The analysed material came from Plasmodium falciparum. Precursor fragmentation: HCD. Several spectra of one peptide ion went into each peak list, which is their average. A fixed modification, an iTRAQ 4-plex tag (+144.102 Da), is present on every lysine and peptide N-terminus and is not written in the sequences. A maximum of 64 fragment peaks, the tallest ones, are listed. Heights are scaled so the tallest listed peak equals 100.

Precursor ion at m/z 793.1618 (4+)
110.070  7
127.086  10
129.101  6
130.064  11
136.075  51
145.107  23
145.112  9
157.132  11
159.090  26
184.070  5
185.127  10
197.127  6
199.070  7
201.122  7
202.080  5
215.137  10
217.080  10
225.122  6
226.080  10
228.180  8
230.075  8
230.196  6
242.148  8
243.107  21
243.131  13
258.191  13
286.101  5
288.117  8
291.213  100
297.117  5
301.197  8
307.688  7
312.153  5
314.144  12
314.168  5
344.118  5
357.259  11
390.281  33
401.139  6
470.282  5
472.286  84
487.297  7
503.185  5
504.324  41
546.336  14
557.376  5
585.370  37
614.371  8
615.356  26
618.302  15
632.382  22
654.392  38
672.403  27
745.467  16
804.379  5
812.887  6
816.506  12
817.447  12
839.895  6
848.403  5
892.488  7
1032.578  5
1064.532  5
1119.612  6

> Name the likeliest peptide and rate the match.
1. IVDISYGGDNGFNQAIELSSEALQNVK | almost certain

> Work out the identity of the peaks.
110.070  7 n/a
127.086  10 n/a
129.101  6 n/a
130.064  11 n/a
136.075  51 immonium Y
145.107  23 tag ion
145.112  9 n/a
157.132  11 int(AI-CO)
159.090  26 n/a
184.070  5 n/a
185.127  10 int(AI)
197.127  6 n/a
199.070  7 int(SE-H2O)
201.122  7 int(IS)
202.080  5 int(DN-CO)
215.137  10 int(IE-CO)
217.080  10 int(SE)
225.122  6 int(IE-H2O)
226.080  10 n/a
228.180  8 n/a
230.075  8 int(DN)
230.196  6 a1
242.148  8 int(LQ)
243.107  21 int(NQ)
243.131  13 int(IE)
258.191  13 b1
286.101  5 n/a
288.117  8 int(SEA)
291.213  100 y1
297.117  5 n/a
301.197  8 n/a
307.688  7 n/a
312.153  5 n/a
314.144  12 int(NQA)
314.168  5 int(AIE)
344.118  5 int(GGDN)
357.259  11 b2
390.281  33 y2
401.139  6 n/a
470.282  5 n/a
472.286  84 b3
487.297  7 y3-NH3
503.185  5 n/a
504.324  41 y3
546.336  14 n/a
557.376  5 a4
585.370  37 b4
614.371  8 y4-H2O
615.356  26 y4-NH3
618.302  15 n/a
632.382  22 y4
654.392  38 b5-H2O
672.403  27 b5
745.467  16 y5
804.379  5 n/a
812.887  6 n/a
816.506  12 y6
817.447  12 b6-H2O
839.895  6 n/a
848.403  5 n/a
892.488  7 b7
1032.578  5 y8
1064.532  5 b9
1119.612  6 y9

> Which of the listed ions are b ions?
b1, b2, b3, b4, b5, b7 and b9.